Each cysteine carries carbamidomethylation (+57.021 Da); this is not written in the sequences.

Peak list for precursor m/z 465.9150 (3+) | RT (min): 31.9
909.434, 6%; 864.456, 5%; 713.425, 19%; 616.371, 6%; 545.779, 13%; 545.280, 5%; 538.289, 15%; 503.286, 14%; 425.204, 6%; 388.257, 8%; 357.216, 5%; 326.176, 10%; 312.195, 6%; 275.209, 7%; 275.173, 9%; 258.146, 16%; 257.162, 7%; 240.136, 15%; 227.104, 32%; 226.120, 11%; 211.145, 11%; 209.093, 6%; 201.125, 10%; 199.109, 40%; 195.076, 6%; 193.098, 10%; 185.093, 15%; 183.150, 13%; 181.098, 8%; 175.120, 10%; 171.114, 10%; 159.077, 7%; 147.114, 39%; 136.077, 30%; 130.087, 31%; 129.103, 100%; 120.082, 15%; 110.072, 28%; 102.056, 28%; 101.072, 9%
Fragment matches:
m/z 101.072: imm Q
m/z 129.103: y(1)-H2O
m/z 130.087: y(1)-NH3
m/z 147.114: y(1)
m/z 185.093: a(2)
m/z 195.076: b(2)-H2O
m/z 257.162: y(2)-H2O
m/z 258.146: y(2)-NH3
m/z 275.173: y(2)
m/z 326.176: int(PID)
m/z 357.216: y(6)(2+)
m/z 388.257: y(3)
m/z 503.286: y(4)
m/z 616.371: y(5)
m/z 713.425: y(6)
Best match: DPNNNKPIDIQK - near certain, 99%
Modifications: none; Formula: C59H98N18O21; Calculated monoisotopic mass: 1394.7154 Da; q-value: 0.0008; Protein match: Mitochondrial 15S rRNA processing factor CCM1 (PPR7, A0A1D8PIL7); Precursor neutral mass: 1394.723 Da; Order not fixed by the main ion series: D1-K6

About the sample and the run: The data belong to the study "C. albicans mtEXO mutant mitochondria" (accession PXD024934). Source organism: Candida albicans. Experimental condition: material: isolated mitochondria; extract: FASP trypsin digest. Digestion was done with trypsin. Setup: LTQ Orbitrap Elite, HCD.